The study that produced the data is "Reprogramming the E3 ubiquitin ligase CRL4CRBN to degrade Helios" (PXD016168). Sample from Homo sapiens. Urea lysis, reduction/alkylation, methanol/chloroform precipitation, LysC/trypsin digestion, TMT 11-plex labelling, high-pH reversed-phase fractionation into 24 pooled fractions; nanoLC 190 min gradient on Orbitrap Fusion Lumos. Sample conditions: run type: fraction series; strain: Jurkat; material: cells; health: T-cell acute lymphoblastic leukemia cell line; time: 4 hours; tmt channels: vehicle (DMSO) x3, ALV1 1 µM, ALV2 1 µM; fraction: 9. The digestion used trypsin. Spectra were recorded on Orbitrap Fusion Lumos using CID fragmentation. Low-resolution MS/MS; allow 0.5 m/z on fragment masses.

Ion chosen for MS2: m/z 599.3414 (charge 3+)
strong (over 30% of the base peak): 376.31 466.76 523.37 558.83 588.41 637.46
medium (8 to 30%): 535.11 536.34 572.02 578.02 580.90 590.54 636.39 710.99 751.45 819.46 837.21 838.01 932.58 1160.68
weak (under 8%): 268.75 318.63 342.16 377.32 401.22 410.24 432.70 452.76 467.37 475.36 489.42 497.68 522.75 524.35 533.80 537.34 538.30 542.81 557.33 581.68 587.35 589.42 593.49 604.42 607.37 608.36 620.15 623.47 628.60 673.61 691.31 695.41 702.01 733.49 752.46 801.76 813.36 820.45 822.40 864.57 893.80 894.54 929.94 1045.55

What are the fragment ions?
376.31 -> y1, 523.37 -> y2, 636.39 -> y3, 751.45 -> y4, 864.57 -> y5, 432.70 -> y5^2, 489.42 -> y6^2, 604.42 -> b3, 691.31 -> b4, 819.46 -> b5, 410.24 -> b5^2, 932.58 -> b6, 466.76 -> b6^2, 1045.55 -> b7, 1160.68 -> b8, 580.90 -> b8^2, 637.46 -> b9^2, 710.99 -> b10^2, 572.02 -> b8-H2O^2, 377.32 -> y1 13C, 524.35 -> y2 13C, 752.46 -> y4 13C, 820.45 -> b5 13C

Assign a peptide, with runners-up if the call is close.
[+229.1629]-TC[+57.0215]LSQLLDIM[+15.9949]K[+229.1629]
Est. probability: 0.99
Other candidates: nothing close